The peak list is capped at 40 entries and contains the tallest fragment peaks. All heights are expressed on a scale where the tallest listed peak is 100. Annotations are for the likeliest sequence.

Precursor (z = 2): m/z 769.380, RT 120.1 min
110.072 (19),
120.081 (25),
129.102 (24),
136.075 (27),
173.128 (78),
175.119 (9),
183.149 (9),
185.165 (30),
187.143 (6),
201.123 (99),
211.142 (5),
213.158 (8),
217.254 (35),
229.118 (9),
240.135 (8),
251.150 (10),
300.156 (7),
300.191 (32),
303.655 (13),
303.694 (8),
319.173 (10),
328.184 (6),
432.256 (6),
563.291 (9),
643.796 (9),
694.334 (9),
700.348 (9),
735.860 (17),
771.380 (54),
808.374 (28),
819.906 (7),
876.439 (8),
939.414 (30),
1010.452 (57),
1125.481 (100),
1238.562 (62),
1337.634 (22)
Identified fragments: a2 at 173.128 | y1 at 175.119 | int IV-CO at 185.165 | b2 at 201.123 | int IV at 213.158 | int ID at 229.118 | int IDA at 300.156 | b3 at 300.191 | y3 at 319.173 | int VID at 328.184 | y4 at 432.256 | y5 at 563.291 | y6 at 694.334 | y7 at 808.374 | y8 at 939.414 | y9 at 1010.452 | y10 at 1125.481 | y11 at 1238.562 | y12 at 1337.634
Assignment: SIVIDAMNMMLGSR - 99%
Chemical formula: C63H112N18O20S3; Theoretical neutral mass: 1536.7462 Da; Cleavages seen: 11 of 13; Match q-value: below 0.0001; Neutral mass: 1536.745 Da; Residues the ladder does not order: S1-I2, G12-S13

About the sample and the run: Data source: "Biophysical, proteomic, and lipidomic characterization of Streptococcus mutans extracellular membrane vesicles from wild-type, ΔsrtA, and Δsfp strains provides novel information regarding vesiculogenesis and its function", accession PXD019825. The sample under study is from Streptococcus mutans serotype C. Conditions of this sample: material: cytoplasmic membrane; medium: Terleckyj defined medium; genotype: wild type. Digested with trypsin. Spectra from Q Exactive HF.